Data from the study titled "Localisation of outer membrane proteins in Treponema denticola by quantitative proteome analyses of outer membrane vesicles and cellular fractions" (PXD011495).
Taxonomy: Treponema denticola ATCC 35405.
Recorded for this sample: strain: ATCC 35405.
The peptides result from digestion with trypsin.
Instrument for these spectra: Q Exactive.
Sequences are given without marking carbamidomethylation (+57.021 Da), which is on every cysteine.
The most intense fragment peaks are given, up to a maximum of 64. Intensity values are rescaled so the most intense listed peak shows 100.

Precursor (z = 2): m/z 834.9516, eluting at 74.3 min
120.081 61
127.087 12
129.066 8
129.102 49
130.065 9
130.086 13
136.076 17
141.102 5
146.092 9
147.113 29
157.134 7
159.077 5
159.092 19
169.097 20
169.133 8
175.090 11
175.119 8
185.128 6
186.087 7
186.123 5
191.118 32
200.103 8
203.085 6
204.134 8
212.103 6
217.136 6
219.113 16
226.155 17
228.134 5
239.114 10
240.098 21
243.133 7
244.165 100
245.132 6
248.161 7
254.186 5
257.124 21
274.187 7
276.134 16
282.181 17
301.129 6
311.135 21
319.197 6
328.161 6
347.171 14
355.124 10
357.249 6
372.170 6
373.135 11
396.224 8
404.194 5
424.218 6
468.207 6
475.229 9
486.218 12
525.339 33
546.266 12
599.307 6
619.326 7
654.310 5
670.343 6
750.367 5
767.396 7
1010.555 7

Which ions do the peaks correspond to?
244.17 [y2+] | 120.08 [F immonium] | 129.10 [y1-H2O+] | 525.34 [y5+] | 191.12 [a2+] | 147.11 [y1+] | 282.18 [internal LPA] | 226.16 [y2-H2O+] | 219.11 [b2+] | 347.17 [b3+] | 130.09 [y1-NH3+] | 486.22 [internal IEEN] | 546.27 [b5+] | 373.14 [internal EEN] | 355.12 [internal EEN-H2O] | 475.23 [b4+] | 396.22 [internal NLPA] | 1010.56 [y9+] | 328.16 [internal QQA] | 357.25 [y3+] | 404.19 [internal FQQ]

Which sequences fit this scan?
AFQQAIEENLPAIPK
Match probability: 99%

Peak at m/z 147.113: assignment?
The signal at m/z 147.113 is annotated y1+: the last residue (K), charge 1+.

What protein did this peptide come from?
Zinc metalloprotease (TDE_2341, Q73K79), residues 72 to 86.

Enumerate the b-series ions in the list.
b2, b3, b4 and b5.